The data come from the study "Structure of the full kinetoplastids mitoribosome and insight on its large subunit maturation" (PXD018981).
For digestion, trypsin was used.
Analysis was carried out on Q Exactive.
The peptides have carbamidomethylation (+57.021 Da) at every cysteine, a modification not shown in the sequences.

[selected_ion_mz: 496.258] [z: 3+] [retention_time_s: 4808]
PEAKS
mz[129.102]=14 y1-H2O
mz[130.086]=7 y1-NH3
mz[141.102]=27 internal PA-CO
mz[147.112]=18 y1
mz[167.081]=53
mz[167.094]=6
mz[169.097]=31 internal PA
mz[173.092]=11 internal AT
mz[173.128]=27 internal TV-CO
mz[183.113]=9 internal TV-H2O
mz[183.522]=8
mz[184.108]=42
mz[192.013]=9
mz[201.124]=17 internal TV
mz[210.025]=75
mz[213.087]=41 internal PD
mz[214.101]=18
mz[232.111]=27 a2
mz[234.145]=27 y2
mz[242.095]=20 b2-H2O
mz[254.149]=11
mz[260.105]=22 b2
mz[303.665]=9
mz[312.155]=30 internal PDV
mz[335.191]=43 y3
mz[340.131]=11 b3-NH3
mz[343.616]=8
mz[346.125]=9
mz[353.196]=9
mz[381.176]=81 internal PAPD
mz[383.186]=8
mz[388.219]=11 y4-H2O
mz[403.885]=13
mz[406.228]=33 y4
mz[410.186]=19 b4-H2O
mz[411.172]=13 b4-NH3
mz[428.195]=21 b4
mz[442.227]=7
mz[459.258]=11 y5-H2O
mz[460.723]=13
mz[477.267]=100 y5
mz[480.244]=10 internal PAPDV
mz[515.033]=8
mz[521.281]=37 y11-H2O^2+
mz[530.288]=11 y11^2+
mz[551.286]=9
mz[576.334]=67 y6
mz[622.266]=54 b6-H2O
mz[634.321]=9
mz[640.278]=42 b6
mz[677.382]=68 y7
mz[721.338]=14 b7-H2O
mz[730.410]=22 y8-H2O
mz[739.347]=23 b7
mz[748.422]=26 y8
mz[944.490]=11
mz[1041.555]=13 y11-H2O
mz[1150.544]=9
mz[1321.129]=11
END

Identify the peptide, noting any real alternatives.
QMPAPDVATVAATSK
Posterior probability: 0.99

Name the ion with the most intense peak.
m/z 477.267 is labelled y5, which refers to the last 5 residues (AATSK), charge 1+.